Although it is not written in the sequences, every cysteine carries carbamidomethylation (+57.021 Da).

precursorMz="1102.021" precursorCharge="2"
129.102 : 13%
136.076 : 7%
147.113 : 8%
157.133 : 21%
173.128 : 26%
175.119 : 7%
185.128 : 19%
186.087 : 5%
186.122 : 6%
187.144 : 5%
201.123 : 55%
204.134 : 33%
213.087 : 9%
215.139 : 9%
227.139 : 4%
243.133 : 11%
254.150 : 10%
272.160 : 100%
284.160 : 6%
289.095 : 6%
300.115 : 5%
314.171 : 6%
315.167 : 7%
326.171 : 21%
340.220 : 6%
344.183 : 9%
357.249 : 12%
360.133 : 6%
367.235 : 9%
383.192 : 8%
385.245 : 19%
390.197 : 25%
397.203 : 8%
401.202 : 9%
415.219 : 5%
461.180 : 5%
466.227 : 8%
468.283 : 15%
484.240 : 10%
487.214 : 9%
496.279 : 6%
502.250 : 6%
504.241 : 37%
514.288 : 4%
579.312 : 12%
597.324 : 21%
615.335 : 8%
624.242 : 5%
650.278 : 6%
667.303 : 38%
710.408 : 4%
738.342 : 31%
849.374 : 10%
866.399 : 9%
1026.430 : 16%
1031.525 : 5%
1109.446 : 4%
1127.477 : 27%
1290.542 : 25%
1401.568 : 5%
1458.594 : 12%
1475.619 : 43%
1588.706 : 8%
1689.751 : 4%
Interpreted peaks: 147.113: y1 +K, 204.134: y2 +G, 390.197: y4 +GE, 504.241: y5 +N, 667.303: y6 +Y, 738.342: y7 +A, 866.399: y8 +Q, 1026.430: y9 +C, 1127.477: y10 +T, 1290.542: y11 +Y, 1475.619: y13 +GQ, 1588.706: y14 +L, 1689.751: y15 +T, 201.123: b2 +SL, 272.160: b3 +A, 385.245: b4 +I, 514.288: b5 +E, 615.335: b6 +T, 129.102: y1-H2O, 186.122: y2-H2O, 315.167: y3-H2O, 487.214: y5-NH3, 650.278: y6-NH3, 849.374: y8-NH3, 1401.568: y12-NH3, 1458.594: y13-NH3, 254.150: b3-H2O, 367.235: b4-H2O, 496.279: b5-H2O, 597.324: b6-H2O, 710.408: b7-H2O, 173.128: a2, 357.249: a4, 157.133: internal-LA-CO, 185.128: internal-LA, 186.087: internal-GQ, 187.144: internal-TL-CO, 215.139: internal-TL, 243.133: internal-IE, 289.095: internal-CQ, 314.171: internal-AIE, 326.171: internal-IET-H2O, 344.183: internal-IET, 360.133: internal-CQA, 401.202: internal-ETLG, 415.219: internal-AIET, 461.180: internal-TCQA, 136.076: imm Y
Sequence: SLAIETLGQYTCQAYNGEGK
Confidence in the match: very strong, 99%
Molecular formula: C94H147N25O34S | Intensity explained: 87% | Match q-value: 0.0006

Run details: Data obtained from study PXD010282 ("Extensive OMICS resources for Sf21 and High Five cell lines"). The study's record names Spodoptera frugiperda and Trichoplusia ni. The sample: strain: Sf21; material: cells; extract: tryptic peptides, high pH reversed-phase prefractionated; method: MaxQuant Andromeda peak list, HCD FTMS. Digest: trypsin. Charge deconvolution was applied to those fragments whose charge was readable.